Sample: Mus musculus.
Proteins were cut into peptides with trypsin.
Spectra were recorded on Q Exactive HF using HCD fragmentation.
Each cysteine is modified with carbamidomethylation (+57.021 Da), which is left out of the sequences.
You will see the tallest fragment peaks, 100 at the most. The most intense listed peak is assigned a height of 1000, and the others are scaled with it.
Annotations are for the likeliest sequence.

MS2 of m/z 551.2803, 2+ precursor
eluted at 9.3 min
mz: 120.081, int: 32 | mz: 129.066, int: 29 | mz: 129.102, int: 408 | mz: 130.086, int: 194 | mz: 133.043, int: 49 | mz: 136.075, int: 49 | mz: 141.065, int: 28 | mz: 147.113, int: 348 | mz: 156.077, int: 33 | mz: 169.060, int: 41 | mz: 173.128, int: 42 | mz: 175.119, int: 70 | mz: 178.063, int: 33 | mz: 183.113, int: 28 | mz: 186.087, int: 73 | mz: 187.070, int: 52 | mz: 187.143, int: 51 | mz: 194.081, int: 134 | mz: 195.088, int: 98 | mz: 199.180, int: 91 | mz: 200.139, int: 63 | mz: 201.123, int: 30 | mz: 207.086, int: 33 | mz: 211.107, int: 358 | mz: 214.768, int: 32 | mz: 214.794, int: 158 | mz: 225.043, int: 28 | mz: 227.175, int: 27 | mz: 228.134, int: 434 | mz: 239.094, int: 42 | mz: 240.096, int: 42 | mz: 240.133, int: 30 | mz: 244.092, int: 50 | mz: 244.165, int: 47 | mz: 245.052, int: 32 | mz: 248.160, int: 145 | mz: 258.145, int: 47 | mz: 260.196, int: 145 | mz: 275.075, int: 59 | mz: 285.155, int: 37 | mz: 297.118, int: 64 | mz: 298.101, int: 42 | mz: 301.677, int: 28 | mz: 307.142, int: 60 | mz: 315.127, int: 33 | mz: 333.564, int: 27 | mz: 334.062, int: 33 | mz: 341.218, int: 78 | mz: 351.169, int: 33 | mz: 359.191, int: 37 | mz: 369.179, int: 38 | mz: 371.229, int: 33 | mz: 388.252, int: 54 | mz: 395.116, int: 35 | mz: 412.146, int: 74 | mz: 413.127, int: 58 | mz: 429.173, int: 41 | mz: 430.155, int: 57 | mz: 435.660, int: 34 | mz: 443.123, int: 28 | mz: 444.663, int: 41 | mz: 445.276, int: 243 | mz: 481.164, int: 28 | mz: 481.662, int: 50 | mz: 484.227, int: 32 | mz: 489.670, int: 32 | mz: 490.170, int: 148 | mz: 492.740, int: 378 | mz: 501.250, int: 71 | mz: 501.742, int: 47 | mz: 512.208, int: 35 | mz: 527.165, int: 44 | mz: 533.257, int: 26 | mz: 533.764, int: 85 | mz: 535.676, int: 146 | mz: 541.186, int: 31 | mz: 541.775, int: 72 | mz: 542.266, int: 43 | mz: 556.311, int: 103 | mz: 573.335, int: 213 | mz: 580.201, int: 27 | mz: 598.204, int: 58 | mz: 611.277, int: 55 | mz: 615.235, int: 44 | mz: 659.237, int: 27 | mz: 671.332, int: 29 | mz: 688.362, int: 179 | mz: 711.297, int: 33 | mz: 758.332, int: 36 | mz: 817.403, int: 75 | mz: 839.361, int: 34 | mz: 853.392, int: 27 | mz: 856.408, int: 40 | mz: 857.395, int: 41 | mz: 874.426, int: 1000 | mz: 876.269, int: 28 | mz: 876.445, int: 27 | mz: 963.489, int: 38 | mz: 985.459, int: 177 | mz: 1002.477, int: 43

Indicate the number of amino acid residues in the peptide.
A total of 10 residues.

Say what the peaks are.
y(1)-H2O 129.102
y(1)-NH3 130.086
y(1) 147.113
internal GE-H2O 169.060
internal QG 186.087
internal GE 187.070
a(2) 200.139
b(2)-NH3 211.107
b(2) 228.134
internal DQ 244.092
y(2) 260.196
b(3) 285.155
internal QGE-H2O 297.118
internal QGE 315.127
y(3)-NH3 371.229
y(3) 388.252
internal DQGQ 429.173
internal QGED 430.155
y(4) 445.276
y(9)-H2O 2+ 492.740
y(9) 2+ 501.742
y(5)-NH3 556.311
y(5) 573.335
y(6)-NH3 671.332
y(6) 688.362
y(7) 817.403
y(8)-H2O 856.408
y(8)-NH3 857.395
y(8) 874.426
y(9)-NH3 985.459
y(9) 1002.477

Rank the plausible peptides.
1) VQGEDQGQLK [confident, 99%]